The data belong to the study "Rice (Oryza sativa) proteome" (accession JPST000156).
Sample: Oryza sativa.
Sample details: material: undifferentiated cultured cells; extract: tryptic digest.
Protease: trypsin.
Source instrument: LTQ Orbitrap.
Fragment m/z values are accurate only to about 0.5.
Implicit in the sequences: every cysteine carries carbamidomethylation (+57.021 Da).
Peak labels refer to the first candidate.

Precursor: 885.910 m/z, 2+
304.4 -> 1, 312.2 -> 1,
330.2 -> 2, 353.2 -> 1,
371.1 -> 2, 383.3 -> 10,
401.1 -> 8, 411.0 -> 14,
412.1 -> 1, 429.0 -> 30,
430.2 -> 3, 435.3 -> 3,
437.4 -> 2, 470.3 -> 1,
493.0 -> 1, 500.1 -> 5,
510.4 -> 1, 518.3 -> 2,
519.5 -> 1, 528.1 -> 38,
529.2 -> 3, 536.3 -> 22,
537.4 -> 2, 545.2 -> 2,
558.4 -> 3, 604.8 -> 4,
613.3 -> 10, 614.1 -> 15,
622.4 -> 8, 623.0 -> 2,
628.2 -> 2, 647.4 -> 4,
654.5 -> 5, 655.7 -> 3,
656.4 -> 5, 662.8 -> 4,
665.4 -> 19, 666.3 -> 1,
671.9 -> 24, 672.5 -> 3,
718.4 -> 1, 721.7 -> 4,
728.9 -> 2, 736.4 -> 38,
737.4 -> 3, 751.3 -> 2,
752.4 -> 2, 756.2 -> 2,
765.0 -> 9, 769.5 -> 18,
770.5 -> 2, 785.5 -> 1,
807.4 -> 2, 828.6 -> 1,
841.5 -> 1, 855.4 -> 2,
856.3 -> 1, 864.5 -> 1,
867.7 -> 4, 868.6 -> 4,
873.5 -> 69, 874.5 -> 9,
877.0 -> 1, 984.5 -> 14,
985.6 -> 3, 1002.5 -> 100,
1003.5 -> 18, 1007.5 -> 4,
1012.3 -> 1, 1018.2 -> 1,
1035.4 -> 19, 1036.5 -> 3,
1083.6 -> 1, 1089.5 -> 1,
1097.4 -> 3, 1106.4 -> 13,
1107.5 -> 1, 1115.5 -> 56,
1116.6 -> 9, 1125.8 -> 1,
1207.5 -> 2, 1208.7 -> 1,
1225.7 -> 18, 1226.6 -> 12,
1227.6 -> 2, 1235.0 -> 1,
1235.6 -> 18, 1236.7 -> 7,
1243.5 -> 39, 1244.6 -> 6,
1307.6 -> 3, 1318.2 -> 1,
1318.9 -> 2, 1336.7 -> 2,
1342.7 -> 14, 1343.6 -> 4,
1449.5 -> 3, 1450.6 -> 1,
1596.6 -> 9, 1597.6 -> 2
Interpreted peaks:
330.2	b3
401.1	a4
411.0	b4-H2O
429.0	b4
430.2	b4 isotope
435.3	y3
437.4	y7(2+)
528.1	b5
529.2	b5 isotope
536.3	y4
537.4	y4 isotope
558.4	y9(2+)
613.3	y10-H2O(2+)
622.4	y10(2+)
647.4	y5-H2O
656.4	b6
665.4	y5
666.3	y5 isotope
671.9	y11(2+)
736.4	y6
737.4	y6 isotope
765.0	y13(2+)
769.5	b7
770.5	b7 isotope
855.4	y7-H2O
873.5	y7
874.5	y7 isotope
984.5	y8-H2O
1002.5	y8
1003.5	y8 isotope
1007.5	a9
1035.4	b9
1036.5	b9 isotope
1106.4	b10
1107.5	b10 isotope
1115.5	y9
1116.6	y9 isotope
1225.7	y10-H2O
1226.6	y10-H2O isotope
1235.6	b11
1236.7	b11 isotope
1243.5	y10
1244.6	y10 isotope
1336.7	b12
1342.7	y11
1343.6	y11 isotope
1596.6	b14
1597.6	b14 isotope
Matches:
* [Gln->pyro-Glu]-QMSVVQIEHAETMER [very high]
Modified residues: cyclisation to pyroglutamate on the N-terminus | Calculated monoisotopic mass: 1769.8077 Da | Matched intensity: 85% | Cleavages seen: 12 of 14 | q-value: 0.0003 | Protein's organism: Oryza sativa